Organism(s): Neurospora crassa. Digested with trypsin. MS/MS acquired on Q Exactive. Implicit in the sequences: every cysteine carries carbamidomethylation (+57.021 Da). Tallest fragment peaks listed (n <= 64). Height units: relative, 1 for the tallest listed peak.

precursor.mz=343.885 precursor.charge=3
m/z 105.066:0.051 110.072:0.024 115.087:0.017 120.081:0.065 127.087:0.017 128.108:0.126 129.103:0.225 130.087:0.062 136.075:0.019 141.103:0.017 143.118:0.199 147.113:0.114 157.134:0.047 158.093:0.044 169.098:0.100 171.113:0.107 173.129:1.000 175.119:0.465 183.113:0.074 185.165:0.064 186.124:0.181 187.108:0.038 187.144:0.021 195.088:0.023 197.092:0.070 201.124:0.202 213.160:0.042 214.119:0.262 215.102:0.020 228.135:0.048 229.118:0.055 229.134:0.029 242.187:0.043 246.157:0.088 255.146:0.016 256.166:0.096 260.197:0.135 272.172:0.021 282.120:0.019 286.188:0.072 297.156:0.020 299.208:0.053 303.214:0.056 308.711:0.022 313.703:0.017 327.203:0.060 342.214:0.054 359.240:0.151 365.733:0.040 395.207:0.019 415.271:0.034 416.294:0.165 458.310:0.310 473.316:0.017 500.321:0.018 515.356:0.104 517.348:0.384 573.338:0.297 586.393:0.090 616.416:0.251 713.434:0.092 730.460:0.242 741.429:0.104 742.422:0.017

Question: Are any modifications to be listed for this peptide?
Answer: No reportable modification.

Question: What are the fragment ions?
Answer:
  175.119 y(1) +R
  303.214 y(2) +K
  416.294 y(3) +I
  517.348 y(4) +T
  616.416 y(5) +V
  308.711 y(5)^2
  730.460 y(6) +N
  365.733 y(6)^2
  415.271 y(7)^2 +V
  201.124 b(2) +SI
  158.093 y(1)-17
  286.188 y(2)-17
  500.321 y(4)-17
  713.434 y(6)-17
  183.113 b(2)-18
  173.129 a(2)
  185.165 int(IV-28)
  186.124 int(VN-28)
  213.160 int(IV)
  214.119 int(VN)
  242.187 int(IK)
  327.203 int(IVN)

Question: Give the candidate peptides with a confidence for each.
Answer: SIVNVTIKR - near certain, 99%

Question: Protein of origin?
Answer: Ceramide-binding protein svf-1 (svf-1, Q7RX39), residues 146 to 154.

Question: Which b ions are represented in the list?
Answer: b2.

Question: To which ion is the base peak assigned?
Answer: The identity of the m/z 173.129 peak is a(2): the first 2 residues (SI), charge 1+, minus CO.